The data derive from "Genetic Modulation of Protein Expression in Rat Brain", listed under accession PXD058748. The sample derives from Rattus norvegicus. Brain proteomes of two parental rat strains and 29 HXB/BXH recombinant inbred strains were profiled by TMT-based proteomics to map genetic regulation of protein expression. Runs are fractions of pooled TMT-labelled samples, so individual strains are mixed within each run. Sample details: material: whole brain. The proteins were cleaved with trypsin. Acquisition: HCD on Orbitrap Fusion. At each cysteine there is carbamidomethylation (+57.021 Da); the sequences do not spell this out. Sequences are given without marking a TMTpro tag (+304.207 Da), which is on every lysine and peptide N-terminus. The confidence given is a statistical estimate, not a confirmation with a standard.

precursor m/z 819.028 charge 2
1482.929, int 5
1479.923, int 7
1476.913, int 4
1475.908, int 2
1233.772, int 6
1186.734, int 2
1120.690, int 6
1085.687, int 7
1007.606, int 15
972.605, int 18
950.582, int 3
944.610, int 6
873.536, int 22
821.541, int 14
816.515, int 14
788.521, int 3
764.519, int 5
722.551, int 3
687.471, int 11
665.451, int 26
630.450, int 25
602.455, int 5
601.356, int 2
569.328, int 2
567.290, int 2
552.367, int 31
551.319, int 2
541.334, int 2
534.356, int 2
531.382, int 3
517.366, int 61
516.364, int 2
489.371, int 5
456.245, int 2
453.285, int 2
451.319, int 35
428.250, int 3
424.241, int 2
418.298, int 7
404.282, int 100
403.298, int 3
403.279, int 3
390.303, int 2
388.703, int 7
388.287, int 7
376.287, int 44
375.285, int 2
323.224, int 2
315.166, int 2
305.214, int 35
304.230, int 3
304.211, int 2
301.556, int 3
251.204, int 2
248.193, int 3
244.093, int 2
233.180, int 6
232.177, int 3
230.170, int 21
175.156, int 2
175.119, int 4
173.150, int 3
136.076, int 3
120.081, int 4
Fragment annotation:
451.32 y1
552.37 y2
665.45 y3
764.52 y4
821.54 y5
950.58 y6
1007.61 y7
1120.69 y8
1233.77 y9
404.28 b1
517.37 b2
630.45 b3
687.47 b4
816.52 b5
873.54 b6
972.61 b7
1085.69 b8
1186.73 b9
534.36 y2-H2O
376.29 a1
489.37 a2
602.46 a3
788.52 a5
944.61 a7
244.09 internal GEG
305.21 whole tag
Assignment: VLLGEGVLTK (prob. 0.50); VLIGEGVLTK (prob. 0.50)
Observed mass: 1636.041 Da